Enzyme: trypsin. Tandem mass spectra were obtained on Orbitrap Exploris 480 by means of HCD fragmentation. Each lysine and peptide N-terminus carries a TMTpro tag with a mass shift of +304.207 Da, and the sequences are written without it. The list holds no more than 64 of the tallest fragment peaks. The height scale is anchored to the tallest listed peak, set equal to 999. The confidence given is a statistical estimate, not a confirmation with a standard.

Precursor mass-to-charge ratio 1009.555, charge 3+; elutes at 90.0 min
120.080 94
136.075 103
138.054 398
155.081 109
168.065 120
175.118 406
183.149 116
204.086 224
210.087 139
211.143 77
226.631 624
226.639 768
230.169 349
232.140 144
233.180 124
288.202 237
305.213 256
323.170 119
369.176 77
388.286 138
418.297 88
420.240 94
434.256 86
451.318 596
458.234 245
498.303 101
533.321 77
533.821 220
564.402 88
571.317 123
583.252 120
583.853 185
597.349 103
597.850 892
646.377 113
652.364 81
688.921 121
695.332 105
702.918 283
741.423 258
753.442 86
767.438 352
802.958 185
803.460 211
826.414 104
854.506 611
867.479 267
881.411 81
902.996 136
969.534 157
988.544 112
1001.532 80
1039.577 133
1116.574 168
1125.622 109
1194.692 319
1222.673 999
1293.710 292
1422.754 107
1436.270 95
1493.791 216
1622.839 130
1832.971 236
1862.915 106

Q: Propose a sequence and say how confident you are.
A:
  EKEAQPLEAEAPGVDLGILPEGR, very strong, 99%

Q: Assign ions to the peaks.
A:
175.118 y1
232.140 y2
458.234 y4
571.317 y5
741.423 y7
854.506 y8
969.534 y9
1125.622 y11
1222.673 y12
1293.710 y13
1422.754 y14
1493.791 y15
1622.839 y16
1832.971 y18
434.256 b1
498.303 b3^2
533.821 b4^2
1194.692 b5
597.850 b5^2
646.377 b6^2
702.918 b7^2
767.438 b8^2
802.958 b9^2
867.479 b10^2
902.996 b11^2
155.081 int(PG)
183.149 int(PL-CO)
211.143 int(PL)
369.176 int(AEAP)
305.213 tag ion
803.460 b9^2+i

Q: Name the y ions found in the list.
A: y1, y2, y4, y5, y7, y8, y9, y11, y12, y13, y14, y15, y16 and y18.

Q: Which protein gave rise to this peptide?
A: Protein Niban 1 (Niban1, Q3UW53), residues 763 to 785.

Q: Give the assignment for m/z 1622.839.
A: m/z 1622.839 represents y16, namely the last 16 residues (EAEAPGVDLGILPEGR), charge 1+.

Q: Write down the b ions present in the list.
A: b1, b3, b4, b5, b6, b7, b8, b9, b10 and b11.